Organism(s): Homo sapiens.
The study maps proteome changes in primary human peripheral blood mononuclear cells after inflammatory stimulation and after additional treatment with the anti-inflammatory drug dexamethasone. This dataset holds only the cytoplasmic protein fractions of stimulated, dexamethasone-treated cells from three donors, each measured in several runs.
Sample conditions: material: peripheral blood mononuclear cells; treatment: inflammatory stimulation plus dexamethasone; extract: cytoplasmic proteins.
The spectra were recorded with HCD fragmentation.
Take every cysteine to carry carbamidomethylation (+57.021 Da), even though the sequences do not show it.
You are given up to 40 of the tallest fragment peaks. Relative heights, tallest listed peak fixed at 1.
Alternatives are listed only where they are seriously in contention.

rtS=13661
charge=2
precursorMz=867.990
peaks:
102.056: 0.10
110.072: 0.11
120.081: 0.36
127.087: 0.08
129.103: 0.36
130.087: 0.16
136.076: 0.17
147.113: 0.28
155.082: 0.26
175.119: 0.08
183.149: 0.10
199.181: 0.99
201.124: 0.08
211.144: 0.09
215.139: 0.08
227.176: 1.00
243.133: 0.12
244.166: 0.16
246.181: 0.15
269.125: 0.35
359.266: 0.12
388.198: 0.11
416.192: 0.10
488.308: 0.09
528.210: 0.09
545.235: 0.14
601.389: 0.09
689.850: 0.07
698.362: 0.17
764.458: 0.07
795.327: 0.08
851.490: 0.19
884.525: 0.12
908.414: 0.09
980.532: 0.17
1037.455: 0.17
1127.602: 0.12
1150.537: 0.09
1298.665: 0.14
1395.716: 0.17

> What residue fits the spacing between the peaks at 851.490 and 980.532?
The distance between the peaks is 129.042, which fits the residue mass of glutamate (E), 129.043.

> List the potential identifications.
LLLPGNFESYLELVK (99%)

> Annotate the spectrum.
mz,ion
102.056,immonium E
120.081,immonium F
127.087,internal PG-28
129.103,y1-18
130.087,y1-17
136.076,immonium Y
147.113,y1
155.082,internal PG
183.149,internal LP-28
199.181,a2
211.144,internal LP
215.139,internal LE-28
227.176,b2
243.133,internal LE
246.181,y2
269.125,internal PGN
359.266,y3
416.192,internal PGNF
488.308,y4
545.235,internal PGNFE
601.389,y5
689.850,y12-17^2
698.362,y12^2
764.458,y6
851.490,y7
980.532,y8
1127.602,y9
1298.665,y11
1395.716,y12

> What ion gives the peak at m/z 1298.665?
m/z 1298.665, ion y11, the last 11 residues (GNFESYLELVK), charge 1+.

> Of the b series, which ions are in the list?
b2.